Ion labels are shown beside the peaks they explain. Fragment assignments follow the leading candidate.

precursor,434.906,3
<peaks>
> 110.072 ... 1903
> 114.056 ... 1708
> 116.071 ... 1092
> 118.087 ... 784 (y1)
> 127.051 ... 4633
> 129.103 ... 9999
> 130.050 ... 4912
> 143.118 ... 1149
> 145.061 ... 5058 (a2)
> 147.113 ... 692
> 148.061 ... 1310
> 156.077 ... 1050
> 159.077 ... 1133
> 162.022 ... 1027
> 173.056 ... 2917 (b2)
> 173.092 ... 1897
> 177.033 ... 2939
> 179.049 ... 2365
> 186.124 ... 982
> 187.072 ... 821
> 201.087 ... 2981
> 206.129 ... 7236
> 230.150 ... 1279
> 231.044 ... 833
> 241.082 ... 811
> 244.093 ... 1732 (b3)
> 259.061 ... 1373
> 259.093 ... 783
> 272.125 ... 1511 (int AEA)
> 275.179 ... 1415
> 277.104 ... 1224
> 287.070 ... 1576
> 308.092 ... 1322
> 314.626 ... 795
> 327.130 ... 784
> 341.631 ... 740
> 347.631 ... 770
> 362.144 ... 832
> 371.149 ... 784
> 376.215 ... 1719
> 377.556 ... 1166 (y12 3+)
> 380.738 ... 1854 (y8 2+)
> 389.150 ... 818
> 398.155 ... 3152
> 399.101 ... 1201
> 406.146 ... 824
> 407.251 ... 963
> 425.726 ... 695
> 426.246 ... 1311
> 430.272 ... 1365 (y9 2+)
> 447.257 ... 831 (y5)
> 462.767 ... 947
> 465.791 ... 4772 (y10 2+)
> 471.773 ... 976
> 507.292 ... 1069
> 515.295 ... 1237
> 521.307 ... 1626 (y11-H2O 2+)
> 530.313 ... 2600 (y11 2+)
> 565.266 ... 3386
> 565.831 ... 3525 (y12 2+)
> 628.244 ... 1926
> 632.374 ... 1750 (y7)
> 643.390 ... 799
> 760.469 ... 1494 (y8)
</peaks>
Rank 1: GDAEAVKGKGSGKV (99%)
Calculated monoisotopic mass: 1301.6939 Da
Share of listed intensity explained: 28%
Backbone bonds with an ion: 8 of 13
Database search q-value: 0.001
Protein match: Legumain (Lgmn, O89017)
Organism: Mus musculus
Measured neutral mass: 1301.696 Da

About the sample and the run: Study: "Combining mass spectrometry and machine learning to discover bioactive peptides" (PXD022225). The sample comes from Mus musculus. The sample: material: liver; strain: C57BL/KS; genotype: Lepr db/+; health: lean control; time: age 15 weeks. No digest: the peptides were measured without adding a protease. Note that fragmentation was by HCD.